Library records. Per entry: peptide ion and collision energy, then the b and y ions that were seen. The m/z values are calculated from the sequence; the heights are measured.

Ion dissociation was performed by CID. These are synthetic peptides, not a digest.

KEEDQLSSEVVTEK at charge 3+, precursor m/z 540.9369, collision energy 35
> 189.105 1 = y3^2
> 194.097 1 = b3^2
> 238.639 1 = y4^2
> 251.611 1 = b4^2
> 258.145 3 = b2
> 276.155 6 = y2
> 288.174 5 = y5^2
> 315.640 9 = b5^2
> 352.695 2 = y6^2
> 372.182 43 = b6^2
> 377.203 60 = y3
> 387.187 4 = b3
> 396.211 32 = y7^2
> 415.698 74 = b7^2
> 439.727 52 = y8^2
> 459.214 5 = b8^2
> 476.271 61 = y4
> 496.269 14 = y9^2
> 502.214 7 = b4
> 523.735 53 = b9^2
> 560.298 4 = y10^2
> 573.270 51 = b10^2
> 575.340 70 = y5
> 617.812 1 = y11^2
> 622.804 100 = b11^2
> 630.273 60 = b5
> 673.328 19 = b12^2
> 682.333 1 = y12^2
> 704.383 32 = y6
> 737.849 10 = b13^2
> 743.357 48 = b6
> 746.854 4 = y13^2
> 791.415 62 = y7
> 830.389 21 = b7
> 878.447 54 = y8
> 917.421 4 = b8
> 991.531 3 = y9
> 1046.464 8 = b9
> 1119.589 1 = y10
> 1145.532 3 = b10
> 1244.600 1 = b11

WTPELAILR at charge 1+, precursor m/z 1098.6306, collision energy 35
> 385.187 1 = b3
> 401.287 5 = y3
> 472.324 9 = y4
> 514.230 3 = b4
> 585.408 100 = y5
> 627.314 2 = b5
> 698.351 12 = b6
> 714.451 2 = y6
> 811.435 62 = b7
> 811.504 62 = y7
> 912.551 5 = y8
> 924.519 15 = b8

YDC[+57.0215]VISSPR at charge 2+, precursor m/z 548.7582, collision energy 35
> 175.119 1 = y1
> 223.622 1 = y4^2
> 272.172 13 = y2
> 279.098 12 = b2
> 280.164 1 = y5^2
> 329.698 1 = y6^2
> 359.204 33 = y3
> 409.713 33 = y7^2
> 439.128 29 = b3
> 446.236 85 = y4
> 467.227 1 = y8^2
> 538.197 29 = b4
> 559.320 100 = y5
> 651.281 38 = b5
> 658.388 35 = y6
> 738.313 15 = b6
> 818.419 35 = y7
> 825.345 4 = b7
> 922.398 1 = b8
> 933.446 5 = y8

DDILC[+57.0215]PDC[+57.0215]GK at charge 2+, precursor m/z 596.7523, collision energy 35
> 204.134 1 = y2
> 231.061 2 = b2
> 344.145 47 = b3
> 364.165 2 = y3
> 425.183 6 = y7^2
> 457.229 39 = b4
> 479.192 2 = y4
> 481.725 18 = y8^2
> 576.245 87 = y5
> 617.260 45 = b5
> 714.313 1 = b6
> 736.275 100 = y6
> 829.340 3 = b7
> 849.359 50 = y7
> 962.443 3 = y8
> 989.370 4 = b8
> 1046.392 6 = b9

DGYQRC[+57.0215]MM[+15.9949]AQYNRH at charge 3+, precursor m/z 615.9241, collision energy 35
> 173.056 1 = b2
> 295.146 3 = y4^2
> 312.178 3 = y2
> 336.119 4 = b3
> 359.175 4 = y5^2
> 390.658 2 = b6^2
> 394.694 4 = y6^2
> 426.221 15 = y3
> 456.179 6 = b7^2
> 468.211 7 = y7^2
> 529.696 12 = b8^2
> 565.215 14 = b9^2
> 589.284 100 = y4
> 613.747 1 = y9^2
> 620.279 2 = b5
> 629.244 4 = b10^2
> 691.797 17 = y10^2
> 710.776 4 = b11^2
> 717.343 24 = y5
> 755.827 12 = y11^2
> 767.797 4 = b12^2
> 780.309 7 = b6
> 788.380 27 = y6
> 837.358 14 = y12^2
> 911.350 8 = b7
> 935.415 5 = y7
> 1058.385 4 = b8
> 1066.456 2 = y8
> 1129.422 2 = b9
> 1226.486 1 = y9
> 1257.481 1 = b10
> 1534.587 1 = b12

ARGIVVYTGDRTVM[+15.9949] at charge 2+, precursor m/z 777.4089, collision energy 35
> 228.146 3 = b2
> 265.122 2 = y2
> 285.167 2 = b3
> 366.169 8 = y3
> 380.229 6 = b7^2
> 398.187 18 = y7^2
> 398.251 18 = b4
> 430.753 1 = b8^2
> 459.264 10 = b9^2
> 497.319 28 = b5
> 522.270 52 = y4
> 529.253 2 = y9^2
> 594.828 31 = b11^2
> 596.388 18 = b6
> 635.329 1 = y11^2
> 637.297 7 = y5
> 645.352 27 = b12^2
> 663.840 14 = y12^2
> 694.886 45 = b13^2
> 759.451 95 = b7
> 795.367 7 = y7
> 860.499 7 = b8
> 917.520 3 = b9
> 958.430 16 = y8
> 1032.547 100 = b10
> 1057.498 15 = y9
> 1156.567 9 = y10
> 1188.648 1 = b11
> 1269.651 1 = y11
> 1289.696 1 = b12
> 1326.672 19 = y12
> 1388.765 1 = b13

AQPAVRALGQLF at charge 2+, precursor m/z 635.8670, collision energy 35
> 200.103 5 = b2
> 279.170 7 = y2
> 297.156 1 = b3
> 312.185 1 = b6^2
> 368.193 1 = b4
> 402.740 1 = y7^2
> 404.245 1 = b8^2
> 407.229 1 = y3
> 432.756 1 = b9^2
> 452.274 1 = y8^2
> 464.250 7 = y4
> 467.261 3 = b5
> 496.785 11 = b10^2
> 536.319 100 = y10^2
> 553.327 39 = b11^2
> 577.334 2 = y5
> 600.348 1 = y11^2
> 623.362 2 = b6
> 648.372 1 = y6
> 694.399 3 = b7
> 804.473 6 = y7
> 807.484 22 = b8
> 864.505 3 = b9
> 903.541 2 = y8
> 974.578 1 = y9
> 992.564 8 = b10
> 1071.631 33 = y10
> 1105.648 1 = b11